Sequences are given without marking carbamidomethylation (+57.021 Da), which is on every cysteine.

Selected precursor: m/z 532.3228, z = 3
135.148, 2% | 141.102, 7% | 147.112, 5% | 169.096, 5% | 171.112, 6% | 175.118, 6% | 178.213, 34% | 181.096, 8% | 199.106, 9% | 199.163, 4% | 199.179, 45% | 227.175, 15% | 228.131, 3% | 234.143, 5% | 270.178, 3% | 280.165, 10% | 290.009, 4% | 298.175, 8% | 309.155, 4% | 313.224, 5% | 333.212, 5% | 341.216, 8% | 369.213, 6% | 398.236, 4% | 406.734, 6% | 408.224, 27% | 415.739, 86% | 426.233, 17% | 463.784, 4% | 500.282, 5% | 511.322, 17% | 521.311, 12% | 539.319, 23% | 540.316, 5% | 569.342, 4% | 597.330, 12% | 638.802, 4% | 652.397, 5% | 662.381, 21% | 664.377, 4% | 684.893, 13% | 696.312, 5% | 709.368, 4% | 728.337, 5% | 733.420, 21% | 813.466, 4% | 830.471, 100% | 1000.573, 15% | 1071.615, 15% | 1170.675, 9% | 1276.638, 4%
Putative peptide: LLPTVAGIPASK[GG]VSK, near certain
Elemental formula: C72H127N19O21 | Precursor mass error: +0.7 ppm | Bond coverage: 11 of 14 | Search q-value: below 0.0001
Peaks accounted for: y1 at 147.11, y2 at 234.14, y3 at 333.21, y5 at 662.38, y6 at 733.42, y7 at 830.47, y7++ at 415.74, y9 at 1000.57, y10 at 1071.62, y11 at 1170.68, y13++ at 684.89, b2 at 227.18, b7 at 652.40, y7-H2O++ at 406.73, a2 at 199.18, int(PA-CO) at 141.10, int(PA) at 169.10, int(VA) at 171.11, int(PT-H2O) at 181.10, int(PT) at 199.11, int(VAG) at 228.13, int(PTV-H2O) at 280.17, int(PTV) at 298.18, int(VAGI) at 341.22, int(PTVA) at 369.21, int(PTVAG) at 426.23, int(ASK[GG]V) at 500.28, int(PTVAGI) at 539.32, int(PASK[GG]V) at 597.33

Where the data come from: The sample was sourced from Homo sapiens. Sample conditions: strain: HEK293T; material: cells; genotype: mysterin RING finger mutant (H4014N) overexpression; extract: K-ε-GG ubiquitin remnant peptide enrichment. Enzyme: trypsin. Data were collected with HCD fragmentation on Orbitrap Fusion Lumos.